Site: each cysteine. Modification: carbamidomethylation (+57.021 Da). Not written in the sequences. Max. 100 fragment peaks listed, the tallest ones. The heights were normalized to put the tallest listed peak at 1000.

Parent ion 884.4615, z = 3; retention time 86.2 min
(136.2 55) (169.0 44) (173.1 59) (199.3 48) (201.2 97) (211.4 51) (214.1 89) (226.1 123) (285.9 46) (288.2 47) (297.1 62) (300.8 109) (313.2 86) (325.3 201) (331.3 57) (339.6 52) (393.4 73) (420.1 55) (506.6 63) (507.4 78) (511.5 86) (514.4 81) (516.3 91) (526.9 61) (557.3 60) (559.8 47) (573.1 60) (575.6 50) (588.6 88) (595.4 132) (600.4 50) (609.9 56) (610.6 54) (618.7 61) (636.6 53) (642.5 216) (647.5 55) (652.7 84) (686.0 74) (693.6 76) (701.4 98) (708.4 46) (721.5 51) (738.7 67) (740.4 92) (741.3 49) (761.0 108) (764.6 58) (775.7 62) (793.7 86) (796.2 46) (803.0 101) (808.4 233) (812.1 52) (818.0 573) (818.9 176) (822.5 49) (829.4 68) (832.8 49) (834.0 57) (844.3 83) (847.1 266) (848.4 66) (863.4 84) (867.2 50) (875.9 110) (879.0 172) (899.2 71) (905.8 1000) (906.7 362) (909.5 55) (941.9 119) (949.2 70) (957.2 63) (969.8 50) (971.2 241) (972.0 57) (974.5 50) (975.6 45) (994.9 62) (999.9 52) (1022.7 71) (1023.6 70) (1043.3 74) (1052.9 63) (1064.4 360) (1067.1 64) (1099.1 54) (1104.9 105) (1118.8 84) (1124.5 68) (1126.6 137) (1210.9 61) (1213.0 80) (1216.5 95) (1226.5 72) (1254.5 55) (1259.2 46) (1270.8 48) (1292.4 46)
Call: SLPGAVWMPGAGGAPLAPEKEEAFLR
Match confidence: probable
Calculated mass: 2650.3577 Da; Precursor error: +1.9 ppm; Stretches of unproven order: S1-L2, P3-V6, P9-G12, G13-L16, E19-F24, L25-R26
Peak labels:
mz,ion
288.2,y2
511.5,y8^2+
1118.8,y9
595.4,y10^2+
905.8,y18^2+
971.2,y19^2+
1064.4,y20^2+
818.0,y24^3+
201.2,b2
1124.5,b12
173.1,a2

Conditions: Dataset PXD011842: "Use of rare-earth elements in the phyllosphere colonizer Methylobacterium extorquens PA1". The sample comes from Methylorubrum extorquens PA1. Sample details: strain: PA1; material: bacterial cells. Digestion protease: trypsin. The spectra come from Orbitrap Fusion, and fragmentation was by HCD. Fragment m/z values are accurate only to about 0.5.